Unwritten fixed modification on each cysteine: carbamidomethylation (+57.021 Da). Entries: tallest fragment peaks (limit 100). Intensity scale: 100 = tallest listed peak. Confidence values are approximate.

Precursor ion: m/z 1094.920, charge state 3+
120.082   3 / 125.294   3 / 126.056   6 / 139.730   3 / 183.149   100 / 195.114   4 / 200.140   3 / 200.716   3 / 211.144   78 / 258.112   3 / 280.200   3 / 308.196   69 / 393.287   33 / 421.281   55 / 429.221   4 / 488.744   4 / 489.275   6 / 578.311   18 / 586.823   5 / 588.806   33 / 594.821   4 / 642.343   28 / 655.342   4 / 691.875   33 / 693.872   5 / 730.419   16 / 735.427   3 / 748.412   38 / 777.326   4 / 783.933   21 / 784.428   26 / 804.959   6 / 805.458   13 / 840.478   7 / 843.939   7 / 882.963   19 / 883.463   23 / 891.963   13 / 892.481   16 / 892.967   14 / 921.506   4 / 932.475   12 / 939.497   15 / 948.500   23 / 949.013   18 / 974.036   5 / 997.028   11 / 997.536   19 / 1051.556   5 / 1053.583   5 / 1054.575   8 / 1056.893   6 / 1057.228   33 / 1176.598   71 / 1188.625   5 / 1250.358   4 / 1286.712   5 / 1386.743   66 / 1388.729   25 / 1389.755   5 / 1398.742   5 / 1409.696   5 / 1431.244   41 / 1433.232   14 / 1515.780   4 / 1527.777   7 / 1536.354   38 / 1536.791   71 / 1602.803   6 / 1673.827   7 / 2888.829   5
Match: LPPLPSLTSQPHQVLASEPIPFSDLQQVSR as its M+1 isotope 0.90
Monoisotopic mass: 3280.7456 Da
Matched intensity: 59%
Bonds covered: 14 of 29
Protein: Ragulator complex protein LAMTOR1 (LAMTOR1, Q6IAA8)
Order not shown by the fragments: P5-S9, Q10-V14, P19-I20, P21-F22, S23-D24, L25-Q26, Q27-R30
Fragment annotation: 183.149 (a2), 211.144 (b2), 1176.598 (y10), 308.196 (b3), 1386.743 (y12), 421.281 (b4), 1431.244 (y26^2), 748.412 (b14^2), 393.287 (a4), 1057.228 (y29^3 13C), 588.806 (y10^2), 1388.729 (b26-NH3^2), 730.419 (y6), 939.497 (b18-H2O^2), 805.458 (b15^2 13C), 932.475 (y8), 840.478 (b16^2), 1056.893 (y29^3), 1602.803 (y14), 804.959 (b15^2), 489.275 (y4), 1053.583 (b20^2), 1188.625 (y21^2), 693.872 (y12^2), 1515.780 (y13), 195.114 (internal PP), 280.200 (a3), 120.082 (immonium F)

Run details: The sample was prepared from Homo sapiens. The sample: material: prostate tissue, formalin-fixed paraffin-embedded; method: Super-SILAC spike-in standard, SAX fractionation, Q Exactive; extract: whole cell protein extract, FASP digest. Digested with trypsin. Peptides were fragmented with HCD.